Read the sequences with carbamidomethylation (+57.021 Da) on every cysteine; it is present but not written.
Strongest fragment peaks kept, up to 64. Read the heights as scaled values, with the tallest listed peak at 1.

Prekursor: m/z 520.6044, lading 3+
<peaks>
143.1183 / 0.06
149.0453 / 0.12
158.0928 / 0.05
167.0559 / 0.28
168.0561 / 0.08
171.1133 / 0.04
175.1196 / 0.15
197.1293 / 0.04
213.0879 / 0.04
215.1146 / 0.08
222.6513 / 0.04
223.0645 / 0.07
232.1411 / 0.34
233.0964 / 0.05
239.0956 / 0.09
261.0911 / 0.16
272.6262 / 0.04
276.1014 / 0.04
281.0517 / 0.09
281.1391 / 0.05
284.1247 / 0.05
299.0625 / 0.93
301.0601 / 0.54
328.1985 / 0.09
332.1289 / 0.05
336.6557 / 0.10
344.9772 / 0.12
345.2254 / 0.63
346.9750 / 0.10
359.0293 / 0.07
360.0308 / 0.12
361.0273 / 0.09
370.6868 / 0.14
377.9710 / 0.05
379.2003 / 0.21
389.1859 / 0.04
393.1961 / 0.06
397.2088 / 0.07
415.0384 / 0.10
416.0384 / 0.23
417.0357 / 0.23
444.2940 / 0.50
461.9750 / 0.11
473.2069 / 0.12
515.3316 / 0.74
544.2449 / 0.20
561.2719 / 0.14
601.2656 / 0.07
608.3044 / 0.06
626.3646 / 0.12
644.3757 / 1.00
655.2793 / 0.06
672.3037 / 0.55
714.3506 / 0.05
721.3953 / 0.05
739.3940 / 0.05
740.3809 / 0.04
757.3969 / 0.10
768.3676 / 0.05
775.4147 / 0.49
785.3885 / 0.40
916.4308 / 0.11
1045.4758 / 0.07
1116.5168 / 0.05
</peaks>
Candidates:
- APDLM(ox)QIMEAVLGR: 0.99
Modifications: oxidation on M5 | Chemical formula: C66H114N18O21S2 | Mass error: +4.2 ppm | Intensity explained: 63% | Backbone bonds with an ion: 11 of 13 | Taxon: Homo sapiens | Observed mass: 1558.791 Da | Residues whose order the peaks leave open: A1-D3
Fragment matches: y6 644.38, y5 515.33, y3 345.23, b6 672.30, y4 444.29, y7 775.41, b7 785.39, y2 232.14, b4-H2O 379.20, b5 544.24, internal ME 261.09, y1 175.12, y6-H2O 626.36, internal PDLM(ox) 473.21, b8 916.43, a7 757.40, y3-NH3 328.20, y2-NH3 215.11, b9 1045.48, internal PDLM(ox)Q 601.27, b4 397.21, internal AV-CO 143.12, b6-NH3 655.28, b6-CH4SO 608.30, b7-NH3 768.37, internal ME-CO 233.10, internal MEA 332.13, internal PDLM(ox)QI 714.35, b10 1116.52, b7-CH4SO 721.40, b3 284.12, y1-NH3 158.09, internal AV 171.11, internal LM(ox)Q 389.19, y4++ 222.65, internal M(ox)Q 276.10, internal PD 213.09

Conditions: The biological source of the sample is Homo sapiens. Digestion: trypsin. Precursors were fragmented using HCD.